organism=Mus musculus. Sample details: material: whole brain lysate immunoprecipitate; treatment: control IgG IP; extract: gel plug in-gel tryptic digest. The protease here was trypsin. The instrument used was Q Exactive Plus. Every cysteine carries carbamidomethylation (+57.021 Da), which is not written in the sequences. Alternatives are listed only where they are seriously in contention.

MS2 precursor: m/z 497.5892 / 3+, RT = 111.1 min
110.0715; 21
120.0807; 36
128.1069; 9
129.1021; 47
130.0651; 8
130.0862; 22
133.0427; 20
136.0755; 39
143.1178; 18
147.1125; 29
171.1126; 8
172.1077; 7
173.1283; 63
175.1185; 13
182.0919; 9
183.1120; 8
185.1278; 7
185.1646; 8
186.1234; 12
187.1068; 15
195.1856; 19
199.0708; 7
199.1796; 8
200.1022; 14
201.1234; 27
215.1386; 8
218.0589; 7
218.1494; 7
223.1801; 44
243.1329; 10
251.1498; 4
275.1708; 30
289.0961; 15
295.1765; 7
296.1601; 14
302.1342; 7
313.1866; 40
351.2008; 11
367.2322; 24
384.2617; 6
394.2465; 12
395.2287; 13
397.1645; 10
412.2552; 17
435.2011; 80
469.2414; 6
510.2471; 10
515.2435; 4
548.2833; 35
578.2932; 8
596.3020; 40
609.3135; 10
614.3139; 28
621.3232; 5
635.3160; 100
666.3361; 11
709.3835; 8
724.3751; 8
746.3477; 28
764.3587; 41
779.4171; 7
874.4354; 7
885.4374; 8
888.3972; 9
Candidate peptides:
  QALVSDLESICGAK (prob. 0.99)
Modifications: only the fixed ones | Molecular formula: C62H107N17O23S | Theoretical neutral mass: 1489.7446 Da | Intensity explained: 62% | Backbone bonds with an ion: 11 of 13 | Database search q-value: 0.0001 | Protein match: Tripartite motif-containing protein 3 (Trim3, Q9R1R2) | Observed mass: 1489.746 Da | Residues whose order the peaks leave open: Q1-A2, S5-D6
Peak annotations: [(147.1125, "y1"), (218.1494, "y2"), (275.1708, "y3"), (435.2011, "y4"), (548.2833, "y5"), (635.3160, "y6"), (764.3587, "y7"), (200.1022, "b2"), (313.1866, "b3"), (412.2552, "b4"), (614.3139, "b6"), (129.1021, "y1-H2O"), (130.0862, "y1-NH3"), (201.1234, "y2-NH3"), (746.3477, "y7-H2O"), (182.0919, "b2-H2O"), (295.1765, "b3-H2O"), (296.1601, "b3-NH3"), (394.2465, "b4-H2O"), (395.2287, "b4-NH3"), (596.3020, "b6-H2O"), (709.3835, "b7-H2O"), (172.1077, "a2"), (384.2617, "a4"), (185.1278, "internal AL"), (187.1068, "internal VS"), (215.1386, "internal LE-CO"), (218.0589, "internal CG"), (243.1329, "internal LE"), (289.0961, "internal CGA"), (302.1342, "internal VSD"), (133.0427, "imm. C(cam)")]